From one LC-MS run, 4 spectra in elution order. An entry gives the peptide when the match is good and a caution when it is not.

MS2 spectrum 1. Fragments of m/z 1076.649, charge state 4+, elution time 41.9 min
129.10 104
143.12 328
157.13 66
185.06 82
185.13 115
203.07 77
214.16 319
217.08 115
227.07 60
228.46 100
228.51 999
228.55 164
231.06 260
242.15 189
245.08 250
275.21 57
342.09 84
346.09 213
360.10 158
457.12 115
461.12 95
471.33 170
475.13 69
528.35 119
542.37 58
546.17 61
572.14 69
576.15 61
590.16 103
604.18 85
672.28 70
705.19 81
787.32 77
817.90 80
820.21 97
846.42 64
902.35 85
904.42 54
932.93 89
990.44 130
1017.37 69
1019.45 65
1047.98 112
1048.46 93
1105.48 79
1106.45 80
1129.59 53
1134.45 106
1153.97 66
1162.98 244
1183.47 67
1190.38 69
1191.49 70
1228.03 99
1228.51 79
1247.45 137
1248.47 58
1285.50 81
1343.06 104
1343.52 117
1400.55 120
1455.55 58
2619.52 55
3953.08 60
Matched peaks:
275.21 → y(2) +KK
471.33 → y(4) +PV
542.37 → y(5) +A
817.90 → y(14)^2
932.93 → y(16)^2 +DD
990.44 → y(17)^2 +D
1105.48 → y(19)^2 +DD
1162.98 → y(20)^2 +D
242.15 → b(2) +[+57.0215]-LA
672.28 → b(6)
787.32 → b(7) +D
902.35 → b(8) +D
1017.37 → b(9) +D
129.10 → y(1)-H2O
1153.97 → y(20)-H2O^2
1455.55 → y(25)-H2O^2
143.12 → a(1)
214.16 → a(2)
342.09 → DED-H2O internal
360.10 → DED internal
461.12 → DDDD internal
475.13 → DEDD internal
Matches:
1. [+57.0215]-LAADEDDDDDDEEDDDEDDDDDDFDDEEAEEKAPVKK	35%

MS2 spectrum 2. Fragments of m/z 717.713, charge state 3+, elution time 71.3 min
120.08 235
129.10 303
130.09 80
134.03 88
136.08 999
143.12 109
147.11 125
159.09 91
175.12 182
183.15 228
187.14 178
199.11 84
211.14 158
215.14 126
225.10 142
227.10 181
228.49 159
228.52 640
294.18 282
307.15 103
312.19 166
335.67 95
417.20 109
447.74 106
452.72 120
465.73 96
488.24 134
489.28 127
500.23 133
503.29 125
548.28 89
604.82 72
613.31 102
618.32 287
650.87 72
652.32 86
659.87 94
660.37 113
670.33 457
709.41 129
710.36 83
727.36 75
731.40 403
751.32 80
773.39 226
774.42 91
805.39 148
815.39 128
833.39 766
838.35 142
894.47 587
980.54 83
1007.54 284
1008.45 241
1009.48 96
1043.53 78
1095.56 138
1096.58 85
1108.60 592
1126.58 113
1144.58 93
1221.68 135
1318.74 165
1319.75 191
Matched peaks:
175.12 → y(1) +R
489.28 → y(3) +K[+57.0215]E
618.32 → y(4) +E
731.40 → y(5) +L
894.47 → y(6) +Y
447.74 → y(6)^2
1007.54 → y(7) +L
1108.60 → y(8) +T
1221.68 → y(9) +I
1318.74 → y(10) +P
659.87 → y(10)^2
225.10 → b(2) +HS
500.23 → b(4) +QF
613.31 → b(5) +I
670.33 → b(6) +G
335.67 → b(6)^2
833.39 → b(7) +Y
417.20 → b(7)^2
465.73 → b(8)^2 +P
1043.53 → b(9) +I
1144.58 → b(10) +T
650.87 → y(10)-H2O^2
652.32 → b(6)-H2O
815.39 → b(7)-H2O
1126.58 → b(10)-H2O
805.39 → a(7)
183.15 → PI-CO internal
187.14 → IT-CO internal
211.14 → PI internal
215.14 → IT internal
294.18 → PIT-H2O internal
312.19 → PIT internal
120.08 → Imm-F
136.08 → Imm-Y
660.37 → y(10)^2 M+1
1319.75 → y(10) M+1
Matches:
1. HSQFIGYPITLYLEK[+57.0215]ER	30%
2. HSQFLGYPITLYLEK[+57.0215]ER	30%
3. HSQFIGYPITLYLEKE[+57.0215]R	10%

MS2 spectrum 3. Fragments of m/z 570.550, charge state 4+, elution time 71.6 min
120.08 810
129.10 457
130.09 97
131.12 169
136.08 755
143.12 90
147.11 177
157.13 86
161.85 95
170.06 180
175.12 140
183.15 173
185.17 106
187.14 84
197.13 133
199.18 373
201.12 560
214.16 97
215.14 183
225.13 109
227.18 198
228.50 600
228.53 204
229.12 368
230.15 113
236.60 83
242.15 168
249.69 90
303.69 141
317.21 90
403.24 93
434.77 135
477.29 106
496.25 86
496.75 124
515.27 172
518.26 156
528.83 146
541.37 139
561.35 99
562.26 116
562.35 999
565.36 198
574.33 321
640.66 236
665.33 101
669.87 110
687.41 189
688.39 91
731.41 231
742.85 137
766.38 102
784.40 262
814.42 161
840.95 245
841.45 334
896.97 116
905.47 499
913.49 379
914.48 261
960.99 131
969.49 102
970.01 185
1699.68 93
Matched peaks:
175.12 → y(1) +R
230.15 → y(3)^2 +K[+57.0215]V
574.33 → y(4) +D
687.41 → y(5) +I
669.87 → y(10)^2
784.40 → y(12)^2 +ND
840.95 → y(13)^2 +L
905.47 → y(14)^2 +E
969.49 → y(15)^2 +Q
229.12 → b(2) +VE
960.99 → y(15)-NH3^2
201.12 → a(2)
120.08 → Imm-F
136.08 → Imm-Y
841.45 → y(13)^2 M+1
Matches:
1. VELQELNDRFANYIDK[+57.0215]VR	65%
2. VELQELNDRFANYID[+57.0215]KVR	5%

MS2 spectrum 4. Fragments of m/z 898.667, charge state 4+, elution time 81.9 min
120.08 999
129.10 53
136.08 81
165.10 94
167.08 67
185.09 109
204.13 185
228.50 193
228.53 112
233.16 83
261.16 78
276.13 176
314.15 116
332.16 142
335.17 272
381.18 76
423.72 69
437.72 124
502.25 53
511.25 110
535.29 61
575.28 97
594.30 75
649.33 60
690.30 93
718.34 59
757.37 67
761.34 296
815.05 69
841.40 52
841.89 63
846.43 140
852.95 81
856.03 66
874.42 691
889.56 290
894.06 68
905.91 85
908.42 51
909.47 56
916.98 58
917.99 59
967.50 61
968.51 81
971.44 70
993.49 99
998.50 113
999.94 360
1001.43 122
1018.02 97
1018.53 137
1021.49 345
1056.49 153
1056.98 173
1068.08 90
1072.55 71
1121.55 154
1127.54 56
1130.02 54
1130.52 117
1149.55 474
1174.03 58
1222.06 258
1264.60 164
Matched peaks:
204.13 → y(1) +K[+57.0215]
335.17 → y(2) +M
535.29 → y(4) +SI
649.33 → y(5) +N
998.50 → y(8) +TTF
1127.54 → y(9) +E
1264.60 → y(10) +H
905.91 → y(15)^2
971.44 → y(16)^2 +M
999.94 → y(17)^2 +G
1056.49 → y(18)^2 +L
1130.02 → y(19)^2 +F
1222.06 → y(21)^2 +PS
815.05 → y(21)^3
690.30 → b(5)
761.34 → b(6) +A
381.18 → b(6)^2
874.42 → b(7) +L
437.72 → b(7)^2
1021.49 → b(8) +F
511.25 → b(8)^2
1149.55 → b(9) +Q
575.28 → b(9)^2
502.25 → b(8)-H2O^2
846.43 → a(7)
993.49 → a(8)
1121.55 → a(9)
167.08 → PS-H2O internal
185.09 → PS internal
233.16 → LF-CO internal
261.16 → LF internal
276.13 → FQ internal
314.15 → PSF-H2O internal
332.16 → PSF internal
120.08 → Imm-F
1130.52 → y(19)^2 M+1
Matches:
1. FRC[+57.0215]PEALFQPSFLGMESC[+57.0215]GIHETTFNSIMK[+57.0215]	45%
2. FRC[+57.0215]PEALFQPSFLGMESC[+57.0215]GIHETTFNSIM[+57.0215]K	30%

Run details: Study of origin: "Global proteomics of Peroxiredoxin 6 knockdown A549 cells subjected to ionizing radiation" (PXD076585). Origin (species): Homo sapiens. Sample details: strain: A549; material: cells. Protein cleavage by trypsin. Precursors were fragmented using HCD; instrument: Orbitrap Exploris 480.